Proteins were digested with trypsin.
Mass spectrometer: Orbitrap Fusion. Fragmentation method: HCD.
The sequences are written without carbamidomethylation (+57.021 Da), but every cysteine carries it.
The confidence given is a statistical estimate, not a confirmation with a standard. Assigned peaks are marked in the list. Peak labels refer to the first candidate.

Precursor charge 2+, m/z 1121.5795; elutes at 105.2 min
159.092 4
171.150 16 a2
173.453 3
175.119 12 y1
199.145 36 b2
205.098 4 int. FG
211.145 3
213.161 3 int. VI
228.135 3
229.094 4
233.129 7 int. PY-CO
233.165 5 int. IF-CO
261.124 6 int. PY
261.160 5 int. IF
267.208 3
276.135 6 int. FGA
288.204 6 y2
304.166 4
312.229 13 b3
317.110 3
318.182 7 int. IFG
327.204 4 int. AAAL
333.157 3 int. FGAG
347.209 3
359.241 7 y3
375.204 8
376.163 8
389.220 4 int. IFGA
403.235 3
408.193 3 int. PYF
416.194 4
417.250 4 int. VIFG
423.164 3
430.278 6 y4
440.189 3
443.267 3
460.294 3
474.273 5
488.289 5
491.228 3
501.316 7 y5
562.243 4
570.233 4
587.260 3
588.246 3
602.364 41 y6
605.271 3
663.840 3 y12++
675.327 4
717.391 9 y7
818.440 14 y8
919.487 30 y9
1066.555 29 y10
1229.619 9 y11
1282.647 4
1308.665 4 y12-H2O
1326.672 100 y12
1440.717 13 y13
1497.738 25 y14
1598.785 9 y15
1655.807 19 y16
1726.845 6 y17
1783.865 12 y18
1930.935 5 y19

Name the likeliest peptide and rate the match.
VVIFGAGTGNPYFTTDTAAALR, 99%

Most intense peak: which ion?
The peak at m/z 1326.672 is y12: the last 12 residues (PYFTTDTAAALR), charge 1+.

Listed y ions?
y1, y2, y3, y4, y5, y6, y7, y8, y9, y10, y11, y12, y13, y14, y15, y16, y17, y18 and y19.